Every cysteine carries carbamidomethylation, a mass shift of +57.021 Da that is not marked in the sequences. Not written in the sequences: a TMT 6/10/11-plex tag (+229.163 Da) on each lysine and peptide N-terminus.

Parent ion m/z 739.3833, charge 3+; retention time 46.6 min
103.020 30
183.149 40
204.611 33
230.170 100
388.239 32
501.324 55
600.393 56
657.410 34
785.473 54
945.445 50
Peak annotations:
945.445 y8
388.239 b2
501.324 b3
600.393 b4
657.410 b5
785.473 b6
230.170 cleaved tag
Possible identities: {"ASLVGQLNGTTPVCDEIGR": "90%"}
Mods: only the fixed ones | Theoretical neutral mass: 2215.1470 Da | Share of listed intensity explained: 79% | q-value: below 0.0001 | Organism: Danio rerio | Measured neutral mass: 2215.128 Da | Order not fixed by the main ion series: A1-S2, L7-T11, P12-R19

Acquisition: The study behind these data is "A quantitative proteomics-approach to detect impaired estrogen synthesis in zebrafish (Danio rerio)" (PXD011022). In terms of species, the sample is from Danio rerio. Sample conditions: material: testis; time: 21 days exposure. Proteins were digested with trypsin. Instrument: Q Exactive.